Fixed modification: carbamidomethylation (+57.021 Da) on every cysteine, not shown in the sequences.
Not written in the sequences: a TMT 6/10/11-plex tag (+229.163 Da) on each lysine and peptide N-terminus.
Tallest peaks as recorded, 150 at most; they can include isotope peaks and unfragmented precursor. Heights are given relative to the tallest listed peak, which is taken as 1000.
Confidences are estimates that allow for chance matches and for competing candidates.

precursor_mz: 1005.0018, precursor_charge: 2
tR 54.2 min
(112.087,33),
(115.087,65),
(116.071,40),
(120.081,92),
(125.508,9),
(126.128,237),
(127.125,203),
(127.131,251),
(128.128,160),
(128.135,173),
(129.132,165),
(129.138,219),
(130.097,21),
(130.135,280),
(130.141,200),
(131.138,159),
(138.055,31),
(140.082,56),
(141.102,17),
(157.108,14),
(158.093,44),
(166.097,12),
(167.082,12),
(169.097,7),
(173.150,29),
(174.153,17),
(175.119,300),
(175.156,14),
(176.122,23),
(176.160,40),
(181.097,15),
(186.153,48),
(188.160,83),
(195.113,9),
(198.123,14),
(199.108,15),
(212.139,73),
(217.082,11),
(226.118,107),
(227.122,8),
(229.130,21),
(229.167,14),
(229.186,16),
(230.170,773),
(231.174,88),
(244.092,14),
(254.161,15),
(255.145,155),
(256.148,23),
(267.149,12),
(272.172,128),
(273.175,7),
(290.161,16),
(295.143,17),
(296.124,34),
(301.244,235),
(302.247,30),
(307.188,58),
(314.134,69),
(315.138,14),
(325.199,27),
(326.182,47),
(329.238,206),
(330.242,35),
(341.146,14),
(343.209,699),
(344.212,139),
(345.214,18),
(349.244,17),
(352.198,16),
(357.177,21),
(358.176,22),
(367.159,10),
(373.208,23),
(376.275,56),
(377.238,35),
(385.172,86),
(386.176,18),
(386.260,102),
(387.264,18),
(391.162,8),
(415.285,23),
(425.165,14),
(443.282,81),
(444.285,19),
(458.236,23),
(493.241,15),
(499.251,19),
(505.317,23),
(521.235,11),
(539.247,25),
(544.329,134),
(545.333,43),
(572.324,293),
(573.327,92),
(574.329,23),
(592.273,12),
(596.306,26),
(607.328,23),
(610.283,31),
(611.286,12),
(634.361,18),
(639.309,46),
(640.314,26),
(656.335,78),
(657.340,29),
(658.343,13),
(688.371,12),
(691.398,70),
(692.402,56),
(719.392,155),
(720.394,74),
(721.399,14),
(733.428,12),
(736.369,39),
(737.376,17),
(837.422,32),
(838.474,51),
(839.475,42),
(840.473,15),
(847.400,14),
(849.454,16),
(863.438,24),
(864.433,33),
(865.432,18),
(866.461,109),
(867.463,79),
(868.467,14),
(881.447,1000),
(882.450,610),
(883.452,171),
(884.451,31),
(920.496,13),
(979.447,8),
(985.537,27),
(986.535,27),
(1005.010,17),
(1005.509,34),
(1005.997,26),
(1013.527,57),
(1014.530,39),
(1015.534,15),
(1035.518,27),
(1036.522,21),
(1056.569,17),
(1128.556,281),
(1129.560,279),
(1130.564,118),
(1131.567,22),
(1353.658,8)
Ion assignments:
- y1 +R, 175.119
- y2 +P, 272.172
- y3 +A, 343.209
- y4 +D, 458.236
- y6 +PT, 656.335
- y8 +PQ, 881.447
- b1 +V, 329.238
- b2 +G, 386.260
- b3 +G, 443.282
- b4 +E, 572.324
- b5 +F, 719.392
- b6 +F, 866.461
- b7 +F, 1013.527
- b8 +D, 1128.556
- b10 +PQ, 1353.658
- y1-H2O, 157.108
- y1-NH3, 158.093
- y2-H2O, 254.161
- y2-NH3, 255.145
- y3-H2O, 325.199
- y3-NH3, 326.182
- y6-NH3, 639.309
- y8-H2O, 863.438
- y9-NH3, 979.447
- a1, 301.244
- a3, 415.285
- a4, 544.329
- a5, 691.398
- a7, 985.537
- int. AP-CO, 141.102
- int. AP, 169.097
- int. PT-H2O, 181.097
- int. PQ-CO, 198.123
- int. PT, 199.108
- int. TD, 217.082
- int. PQ, 226.118
- int. GGE, 244.092
- int. FF-CO, 267.149
- int. FF, 295.143
- int. PTD-H2O, 296.124
- int. PTD, 314.134
- int. DPQ, 341.146
- int. PTDA, 385.172
- int. GGEF, 391.162
- int. PQPTD, 539.247
- int. PQPTDA, 610.283
- imm. R-NH3, 112.087
- imm. F, 120.081
- cleaved tag, 230.170
- reporter ion, 126.128
- reporter ion, 127.125
- reporter ion, 127.131
- reporter ion, 128.128
- reporter ion, 128.135
- reporter ion, 129.132
- reporter ion, 129.138
- reporter ion, 130.135
- reporter ion, 130.141
- reporter ion, 131.138
- y1 M+1, 176.122
- int. PQ M+1, 227.122
- cleaved tag M+1, 231.174
- y2-NH3 M+1, 256.148
- y2 M+1, 273.175
- a1 M+1, 302.247
- int. PTD M+1, 315.138
- b1 M+1, 330.242
- y3 M+1, 344.212
- y3 M+2, 345.214
- int. PTDA M+1, 386.176
- b2 M+1, 387.264
- b3 M+1, 444.285
- a4 M+1, 545.333
- b4 M+1, 573.327
- b4 M+2, 574.329
- int. PQPTDA M+1, 611.286
- y6-NH3 M+1, 640.314
- y6 M+1, 657.340
- y6 M+2, 658.343
- a5 M+1, 692.402
- b5 M+1, 720.394
- b5 M+2, 721.399
- b6 M+1, 867.463
- b6 M+2, 868.467
- y8 M+1, 882.450
- y8 M+2, 883.452
- y8 M+3, 884.451
- a7 M+1, 986.535
- b7 M+1, 1014.530
- b7 M+2, 1015.534
- b8 M+1, 1129.560
- b8 M+2, 1130.564
- b8 M+3, 1131.567
Match: VGGEFFFDPQPTDAPR
Conf.: 99%
Modifications: only the fixed ones
Molecular formula: C90[13C]4H134N21[15N]O27
Mass error: -0.1 ppm
Cleavages seen: 13 of 15
Neutral mass: 2007.989 Da
Order taken from the database: P9-Q10, P11-T12
Probable co-eluting peptide: FTEELADLQVEEK (2+), giving y1 376.275, y2 505.317, b3 607.328, y3 634.361, y4 733.428, b4 736.369, b5 849.454, b6 920.496, b7 1035.518

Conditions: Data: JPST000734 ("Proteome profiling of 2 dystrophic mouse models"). Taxon: Mus musculus. Experimental condition: strain: C57BL/6 background; material: tibialis anterior muscle; health: mixed: healthy and Duchenne muscular dystrophy models; time: 80 weeks of age; multiplexed genotypes: wild type, mdx, mdx52 (3 mice each); fraction: IEF fraction 15. The enzyme used for digestion was trypsin. Instrument: Q Exactive (fragmentation by HCD).